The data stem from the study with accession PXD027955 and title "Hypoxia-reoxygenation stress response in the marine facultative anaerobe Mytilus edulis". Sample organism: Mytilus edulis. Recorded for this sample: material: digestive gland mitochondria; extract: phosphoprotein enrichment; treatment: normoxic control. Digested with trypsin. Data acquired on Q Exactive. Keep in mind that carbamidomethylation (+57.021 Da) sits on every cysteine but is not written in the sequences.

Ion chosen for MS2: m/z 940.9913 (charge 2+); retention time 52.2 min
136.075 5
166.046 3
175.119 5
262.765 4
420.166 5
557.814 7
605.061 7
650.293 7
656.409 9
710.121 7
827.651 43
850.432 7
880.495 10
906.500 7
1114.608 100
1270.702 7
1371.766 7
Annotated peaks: 175.119 y1 +R; 656.409 y6; 880.495 y8 +SH; 1114.608 y10 +PH; 557.814 y10^2; 1270.702 y12 +GV; 1371.766 y13 +T; 650.293 b7-H2O; 136.075 immonium Y
Suggested sequence: YFGAATGVPHSHTAPLVR
Conf.: 0.90
Modifications: none
Molecular formula: C86H129N25O23
Precursor mass error: -0.7 ppm
Share of listed intensity explained: 65%
Bonds covered: 6 of 17
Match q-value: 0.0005
From protein: RP-L18e (MEDL_7091, A0A8S3Q5A9)
Position in protein: 151-168
Organism: Mytilus edulis
Order taken from the database: Y1-A5, G7-V8, P9-H10, S11-H12, T13-V17